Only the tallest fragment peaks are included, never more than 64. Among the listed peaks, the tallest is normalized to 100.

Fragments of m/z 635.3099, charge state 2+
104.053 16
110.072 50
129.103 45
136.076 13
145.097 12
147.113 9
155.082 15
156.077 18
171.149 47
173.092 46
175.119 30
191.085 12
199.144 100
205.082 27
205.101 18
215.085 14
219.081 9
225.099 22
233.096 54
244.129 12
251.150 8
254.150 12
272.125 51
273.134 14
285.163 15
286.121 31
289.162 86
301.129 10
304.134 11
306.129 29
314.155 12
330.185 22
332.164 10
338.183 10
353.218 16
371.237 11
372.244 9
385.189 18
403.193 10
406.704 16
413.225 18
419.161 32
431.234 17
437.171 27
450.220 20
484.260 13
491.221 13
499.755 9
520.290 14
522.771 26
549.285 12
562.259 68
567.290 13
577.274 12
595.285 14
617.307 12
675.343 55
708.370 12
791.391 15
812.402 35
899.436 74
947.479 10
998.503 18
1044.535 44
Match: GDVVSHIASDNR
Estimated probability: 90%
Modifications: none; Precursor mass error: -4.5 ppm; Cleavages seen: 9 of 11; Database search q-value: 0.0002; Measured neutral mass: 1268.605 Da; Residues whose order the peaks leave open: G1-D2, S9-D10
Ions assigned: y_1 +R at 175.12, y_2 +N at 289.16, y_4 +SD at 491.22, y_5 +A at 562.26, y_6 +I at 675.34, y_7 +H at 812.40, y_7++ at 406.70, y_8 +S at 899.44, y_8++ at 450.22, y_9 +V at 998.50, y_9++ at 499.76, y_10++ +V at 549.29, b_3 +GDV at 272.13, b_6 +VSH at 595.29, b_7 +I at 708.37, b_6-H2O at 577.27, a_3 at 244.13, a_6 at 567.29, int(SHI) at 338.18, immonium H at 110.07

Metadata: Proteolysis was carried out with trypsin. The experiment used Q Exactive as its mass spectrometer.